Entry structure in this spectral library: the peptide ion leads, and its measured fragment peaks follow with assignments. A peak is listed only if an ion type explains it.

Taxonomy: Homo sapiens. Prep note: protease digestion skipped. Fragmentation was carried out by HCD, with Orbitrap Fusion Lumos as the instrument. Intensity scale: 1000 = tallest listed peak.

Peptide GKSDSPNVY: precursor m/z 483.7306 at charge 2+
[136.076, 340] (imm. Y)
[169.098, 15] (b2-NH3)
[182.081, 714] (y1)
[185.093, 12] (internal SP)
[186.124, 102] (b2)
[212.103, 160] (internal PN)
[214.118, 16] (internal NV)
[255.146, 19] (b3-H2O)
[273.156, 21] (b3)
[277.632, 27] (b6-H2O++)
[281.150, 112] (y2)
[286.637, 55] (b6++)
[290.099, 17] (internal SDS)
[299.135, 29] (internal SPN)
[311.171, 67] (internal PNV)
[334.653, 36] (b7-H2O++)
[343.659, 59] (b7++)
[370.172, 12] (b4-H2O)
[384.189, 16] (b8-H2O++)
[384.682, 20] (b8-NH3++)
[388.182, 70] (b4)
[393.193, 42] (b8++)
[398.203, 36] (internal SPNV)
[414.162, 18] (internal DSPN)
[447.222, 13] (a5)
[457.205, 105] (b5-H2O)
[475.216, 264] (b5)
[492.246, 37] (y4)
[554.257, 13] (b6-H2O)
[555.245, 16] (b6-NH3)
[562.253, 19] (y5-NH3)
[572.269, 67] (b6)
[668.301, 84] (b7-H2O)
[669.284, 118] (b7-NH3)
[686.311, 1000] (b7)
[757.386, 100] (a8)
[767.369, 94] (b8-H2O)
[768.356, 88] (b8-NH3)
[785.379, 348] (b8)
Estimated probability: 99%

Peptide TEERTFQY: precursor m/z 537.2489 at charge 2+
[120.081, 191] (imm. F)
[136.076, 361] (imm. Y)
[182.081, 581] (y1)
[203.103, 857] (a2)
[213.087, 62] (b2-H2O)
[221.129, 62] (internal TF-CO)
[231.097, 529] (b2)
[249.123, 39] (internal TF)
[259.092, 47] (internal EE)
[276.134, 58] (internal FQ)
[292.129, 248] (y2-H2O)
[293.113, 315] (y2-NH3)
[309.147, 40] (b5++)
[310.139, 80] (y2)
[373.677, 46] (b6-H2O++)
[382.682, 72] (b6++)
[415.195, 27] (internal EER)
[437.706, 66] (b7-H2O++)
[438.202, 56] (b7-NH3++)
[440.181, 42] (y3-NH3)
[446.711, 58] (b7++)
[498.230, 59] (b4-H2O)
[516.241, 156] (b4)
[528.740, 37] (p-NH3++)
[533.281, 46] (internal RTFQ)
[534.266, 51] (internal ERTF)
[589.294, 77] (a5)
[599.278, 55] (b5-H2O)
[617.289, 265] (b5)
[697.332, 82] (y5-NH3)
[714.356, 123] (y5)
[736.362, 302] (a6)
[746.348, 117] (b6-H2O)
[764.358, 943] (b6)
[825.392, 56] (y6-H2O)
[826.374, 605] (y6-NH3)
[843.399, 1000] (y6)
[864.421, 236] (a7)
[874.408, 61] (b7-H2O)
[892.416, 944] (b7)
[954.432, 34] (y7-H2O)
[955.416, 213] (y7-NH3)
[972.442, 197] (y7)
Estimated probability: 99%

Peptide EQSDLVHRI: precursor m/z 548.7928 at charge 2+
[110.071, 32] (imm. H)
[132.102, 31] (y1)
[240.098, 372] (b2-H2O)
[241.082, 76] (b2-NH3)
[258.108, 129] (b2)
[262.669, 16] (y4++)
[288.203, 199] (y2)
[294.167, 28] (internal HR)
[316.151, 26] (internal SDL)
[319.210, 41] (y5++)
[327.130, 67] (b3-H2O)
[376.724, 34] (y6++)
[393.236, 16] (internal VHR)
[408.235, 26] (y3-NH3)
[420.240, 110] (y7++)
[425.262, 562] (y3)
[442.157, 284] (b4-H2O)
[460.169, 24] (b4)
[474.238, 122] (b8-H2O++)
[475.264, 60] (y8-H2O++)
[475.758, 99] (y8-NH3++)
[483.244, 217] (b8++)
[484.272, 26] (y8++)
[524.331, 435] (y4)
[539.786, 843] (p-H2O++)
[545.257, 16] (a5)
[555.241, 95] (b5-H2O)
[573.252, 27] (b5)
[637.414, 304] (y5)
[654.307, 25] (b6-H2O)
[752.442, 245] (y6)
[791.368, 47] (b7-H2O)
[809.378, 27] (b7)
[821.467, 22] (y7-H2O)
[822.452, 33] (y7-NH3)
[839.474, 1000] (y7)
[947.468, 17] (b8-H2O)
[950.505, 28] (y8-NH3)
[965.483, 30] (b8)
[967.529, 16] (y8)
Estimated probability: 99%

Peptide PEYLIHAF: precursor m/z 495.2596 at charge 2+
[110.071, 1000] (imm. H)
[120.081, 152] (imm. F)
[136.075, 221] (imm. Y)
[166.086, 332] (y1)
[199.108, 883] (a2)
[227.103, 633] (b2)
[237.123, 205] (y2)
[322.189, 121] (internal IHA)
[364.235, 111] (internal LIH)
[374.183, 847] (y3)
[377.200, 852] (b6++)
[390.167, 414] (b3)
[406.197, 110] (internal EYL)
[412.717, 154] (b7++)
[435.270, 94] (internal LIHA)
[475.255, 118] (a4)
[486.255, 106] (p-H2O++)
[487.265, 216] (y4)
[503.251, 449] (b4)
[527.298, 178] (internal YLIH)
[588.339, 144] (a5)
[600.349, 149] (y5)
[616.333, 467] (b5)
[753.389, 104] (b6)
[763.412, 434] (y6)
[892.457, 357] (y7)
Estimated probability: 99%

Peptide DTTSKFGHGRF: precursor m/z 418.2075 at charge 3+
[110.071, 356] (imm. H)
[112.087, 59] (imm. R-NH3)
[120.081, 459] (imm. F)
[166.086, 141] (y1)
[189.087, 657] (a2)
[199.072, 112] (b2-H2O)
[217.082, 199] (b2)
[258.638, 233] (y4++)
[287.149, 128] (y5++)
[360.683, 125] (y6++)
[379.210, 283] (y3)
[379.862, 101] (y10+++)
[416.219, 81] (y7-NH3++)
[468.247, 309] (y8++)
[509.763, 96] (y9-H2O++)
[516.268, 221] (y4)
[518.768, 283] (y9++)
[573.289, 699] (y5)
[720.358, 1000] (y6)
[848.455, 96] (y7)
Estimated probability: 99%